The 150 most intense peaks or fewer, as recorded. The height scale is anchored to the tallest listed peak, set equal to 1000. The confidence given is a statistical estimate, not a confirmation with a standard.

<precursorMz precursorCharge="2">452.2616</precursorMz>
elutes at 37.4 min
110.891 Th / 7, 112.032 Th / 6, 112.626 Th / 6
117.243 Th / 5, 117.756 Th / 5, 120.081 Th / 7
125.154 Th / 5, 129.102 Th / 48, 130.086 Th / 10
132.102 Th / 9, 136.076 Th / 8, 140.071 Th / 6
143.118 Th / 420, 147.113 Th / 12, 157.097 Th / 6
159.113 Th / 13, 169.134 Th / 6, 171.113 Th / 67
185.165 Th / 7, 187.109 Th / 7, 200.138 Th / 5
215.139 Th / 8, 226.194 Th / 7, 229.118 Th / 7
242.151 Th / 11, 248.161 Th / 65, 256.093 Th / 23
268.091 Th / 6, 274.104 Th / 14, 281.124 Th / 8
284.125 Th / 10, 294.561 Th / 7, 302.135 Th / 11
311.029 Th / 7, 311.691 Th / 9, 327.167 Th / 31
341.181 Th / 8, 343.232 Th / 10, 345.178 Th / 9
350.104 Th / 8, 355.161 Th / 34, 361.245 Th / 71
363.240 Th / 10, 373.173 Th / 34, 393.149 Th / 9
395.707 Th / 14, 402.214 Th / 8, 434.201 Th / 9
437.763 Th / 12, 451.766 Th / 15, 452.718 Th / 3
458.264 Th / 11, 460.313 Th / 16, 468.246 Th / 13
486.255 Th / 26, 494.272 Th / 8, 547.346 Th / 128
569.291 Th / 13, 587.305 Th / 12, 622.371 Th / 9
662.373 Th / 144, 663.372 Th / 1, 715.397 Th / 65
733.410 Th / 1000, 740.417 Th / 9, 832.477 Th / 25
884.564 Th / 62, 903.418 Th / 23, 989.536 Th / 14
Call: AVADSVLTK
ID confidence: firm
PTMs: none
Calculated mass: 902.5073 Da
Mass error: +1.5 ppm
Bond coverage: 8 of 8
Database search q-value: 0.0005
Order not fixed by the main ion series: none
Fragment annotation:
| m/z | ion |
|---|---|
| 147.113 | y1 +K |
| 248.161 | y2 +T |
| 361.245 | y3 +L |
| 460.313 | y4 +V |
| 547.346 | y5 +S |
| 662.373 | y6 +D |
| 733.410 | y7 +A |
| 832.477 | y8 +V |
| 171.113 | b2 +AV |
| 242.151 | b3 +A |
| 129.102 | y1-H2O |
| 130.086 | y1-NH3 |
| 343.232 | y3-H2O |
| 715.397 | y7-H2O |
| 143.118 | a2 |
| 159.113 | internal-SV-CO |
| 187.109 | internal-SV |
| 215.139 | internal-LT |
| 256.093 | internal-ADS-H2O |
| 274.104 | internal-ADS |
| 284.125 | internal-DSV-H2O |
| 302.135 | internal-DSV |
| 373.173 | internal-VADS |
| 663.372 | y6 isotope |

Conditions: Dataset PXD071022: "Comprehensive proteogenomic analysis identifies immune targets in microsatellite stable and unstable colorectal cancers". Sample: Homo sapiens. Recorded for this sample: material: primary tumor tissue (colon); clinical group: colorectal adenocarcinoma; extract: HLA class I peptides (W6/32 immunoprecipitation). There was no protease digestion in this experiment. Source instrument: Orbitrap Ascend.